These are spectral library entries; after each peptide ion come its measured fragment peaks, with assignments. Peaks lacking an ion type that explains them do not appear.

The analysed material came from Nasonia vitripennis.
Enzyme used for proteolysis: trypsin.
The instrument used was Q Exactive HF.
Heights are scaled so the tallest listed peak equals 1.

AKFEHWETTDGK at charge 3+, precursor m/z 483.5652
110.071(0.11) [imm H];
120.081(0.13) [imm F];
129.102(1.00) [y1-18];
130.087(0.08) [y1-17];
147.112(0.13) [y1];
159.091(0.15) [imm W];
186.123(0.07) [y2-18];
200.139(0.08) [b2];
204.134(0.33) [y2];
414.176(0.07) [int FEH];
487.223(0.16) [y8^2+];
521.255(0.10) [y5];
613.308(0.08) [b5];
625.278(0.11) [y10^2+];
650.296(0.13) [y6];
836.381(0.12) [y7]
Est. probability: 99%

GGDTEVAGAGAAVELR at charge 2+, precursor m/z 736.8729
175.118(0.29) [y1];
230.076(0.24) [b3];
231.097(0.11) [int TE];
288.201(0.17) [y2];
331.125(0.11) [b4];
442.153(0.18) [b5-18];
460.165(0.14) [b5];
541.221(0.14) [b6-18];
630.270(0.11) [b7];
715.409(0.35) [y7];
786.448(0.15) [y8];
843.466(0.90) [y9];
914.503(1.00) [y10];
1013.571(0.36) [y11]
Est. probability: 99%

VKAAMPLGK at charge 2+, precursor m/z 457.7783
70.066(0.03) [imm P];
72.081(0.13) [imm V];
84.081(0.16) [imm K-17];
86.097(0.13) [imm L/I];
129.102(1.00) [y1-18];
130.087(0.05) [y1-17];
147.113(0.07) [y1];
186.123(0.03) [y2-18];
204.134(0.06) [y2];
211.144(0.03) [b2-17];
228.170(0.08) [b2];
299.206(0.02) [b3];
399.730(0.05) [y8-17^2+];
408.244(0.12) [y8^2+];
414.270(0.24) [y4];
545.310(0.04) [y5];
616.349(0.07) [y6];
687.385(0.30) [y7]
Est. probability: 99%

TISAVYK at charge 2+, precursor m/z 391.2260
72.081(0.07) [imm V];
74.061(0.10) [a1];
84.081(0.07) [imm K-17];
86.097(0.28) [imm L/I];
129.102(0.17) [y1-18];
130.086(0.04) [y1-17];
136.075(0.36) [imm Y];
147.112(0.09) [y1];
187.144(1.00) [a2];
215.138(0.09) [b2];
258.144(0.14) [int SAV];
292.164(0.03) [y2-18];
310.175(0.23) [y2];
409.242(0.04) [y3];
480.280(0.01) [y4];
567.312(0.29) [y5]
Est. probability: 99%

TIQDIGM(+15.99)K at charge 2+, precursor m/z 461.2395
84.045(0.05) [imm Q-17];
84.081(0.15) [imm K-17];
86.097(0.26) [imm L/I];
101.071(0.17) [imm Q];
129.102(0.24) [y1-18];
130.086(0.06) [y1-17];
147.112(0.12) [y1];
187.144(1.00) [a2];
215.138(0.15) [b2];
345.167(0.05) [y6-18^2+];
351.167(0.09) [y3];
400.254(0.04) [y4-64];
464.253(0.08) [y4];
515.281(0.04) [y5-64];
579.276(0.05) [y5];
643.339(0.10) [y6-64];
690.312(0.09) [y6-17];
707.337(0.12) [y6]
Est. probability: 99%